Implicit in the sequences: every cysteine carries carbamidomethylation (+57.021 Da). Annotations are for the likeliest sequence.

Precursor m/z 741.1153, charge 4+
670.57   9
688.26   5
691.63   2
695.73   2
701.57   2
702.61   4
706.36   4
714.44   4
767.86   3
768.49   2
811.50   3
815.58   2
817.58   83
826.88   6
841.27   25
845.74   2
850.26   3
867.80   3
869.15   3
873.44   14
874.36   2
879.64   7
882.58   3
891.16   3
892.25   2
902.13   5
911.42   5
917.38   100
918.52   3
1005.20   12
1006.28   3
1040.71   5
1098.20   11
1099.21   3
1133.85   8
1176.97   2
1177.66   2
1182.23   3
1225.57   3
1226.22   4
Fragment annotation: y13(2+) at 767.86; y14(2+) at 817.58; y15(2+) at 891.16; y17(2+) at 1005.20; y17(3+) at 670.57; y18(2+) at 1040.71; y19(2+) at 1098.20; y20(2+) at 1133.85; y21(2+) at 1176.97; y22(2+) at 1225.57; y23(3+) at 841.27; y25(3+) at 917.38; b14(2+) at 714.44; y24-18(3+) at 873.44
Match: VIIS[+27.9949]APSADAPMFVMGVNHEKYDNSLK (40%) or [+27.9949]-VIISAPSADAPMFVMGVNHEKYDNSLK (35%) or VIISAPS[+27.9949]ADAPMFVMGVNHEKYDNSLK (5%) or none of these (20%)
The fragments leave the site open.

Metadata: Species listed for the study: Mus musculus and Rattus norvegicus. Conditions of this sample: method: Orbitrap Elite, nanoLC-MS/MS, CID top-10, positive; genotype: wild type; treatment: affinity purification with anti-GluA1-4 antibody mix. Cleavage enzyme: trypsin. Ion dissociation was performed by CID. MS2 resolution: low (0.5 m/z tolerance).